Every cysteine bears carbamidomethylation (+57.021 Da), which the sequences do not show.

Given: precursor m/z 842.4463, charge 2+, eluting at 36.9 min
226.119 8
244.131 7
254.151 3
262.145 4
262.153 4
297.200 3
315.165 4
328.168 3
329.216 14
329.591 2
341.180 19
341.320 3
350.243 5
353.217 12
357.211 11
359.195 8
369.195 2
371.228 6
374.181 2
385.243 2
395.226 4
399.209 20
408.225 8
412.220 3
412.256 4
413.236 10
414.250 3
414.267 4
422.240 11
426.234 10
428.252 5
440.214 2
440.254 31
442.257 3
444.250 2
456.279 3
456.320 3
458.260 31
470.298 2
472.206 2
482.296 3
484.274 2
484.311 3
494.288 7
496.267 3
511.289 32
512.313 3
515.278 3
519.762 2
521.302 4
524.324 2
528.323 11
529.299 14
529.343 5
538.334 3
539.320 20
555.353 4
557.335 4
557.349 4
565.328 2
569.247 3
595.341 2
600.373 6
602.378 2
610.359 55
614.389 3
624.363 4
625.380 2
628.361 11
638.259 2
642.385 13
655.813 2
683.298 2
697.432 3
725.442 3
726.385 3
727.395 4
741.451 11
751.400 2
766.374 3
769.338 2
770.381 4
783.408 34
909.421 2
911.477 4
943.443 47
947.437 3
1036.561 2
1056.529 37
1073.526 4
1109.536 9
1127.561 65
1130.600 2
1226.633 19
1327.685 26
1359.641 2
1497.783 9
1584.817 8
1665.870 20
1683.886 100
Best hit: VSGLTVAICGDVLHSR 99%
Molecular formula: C71H122N22O23S | Monoisotopic mass: 1682.8774 Da | Precursor mass error: +0.4 ppm | Explained intensity: 65% | Backbone bonds with an ion: 13 of 15 | Protein match: Aspartate carbamoyltransferase catalytic subunit (pyrB, Q9A5K4) | Taxon: Caulobacter vibrioides | Neutral mass: 1682.878 Da | Stretches of unproven order: V12-L13, S15-R16
Peak labels: b3-H2O+ = 226.119; b3+ = 244.131; y2+ = 262.153; a4+ = 329.216; b4+ = 357.211; int SGLT = 359.195; int GLTV = 371.228; int LTVA = 385.243; y3+ = 399.209; b5-H2O+ = 440.254; b5+ = 458.260; y4-H2O+ = 494.288; y9-H2O++ = 519.762; b6-H2O+ = 539.320; b6+ = 557.335; a7+ = 600.373; b7-H2O+ = 610.359; b7+ = 628.361; y6+ = 726.385; b8+ = 741.451; y7-NH3+ = 766.374; y7+ = 783.408; y8+ = 943.443; y9+ = 1056.529; b11+ = 1073.526; y10-H2O+ = 1109.536; y10+ = 1127.561; y11+ = 1226.633; y12+ = 1327.685; y14+ = 1497.783; y15+ = 1584.817; prec+ = 1683.886

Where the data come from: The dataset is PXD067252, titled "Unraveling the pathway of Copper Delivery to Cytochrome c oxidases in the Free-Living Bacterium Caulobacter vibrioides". The sample was taken from Caulobacter vibrioides NA1000. Sample conditions: strain: NA1000; material: whole cells. enzyme=trypsin. Data were collected on timsTOF Pro.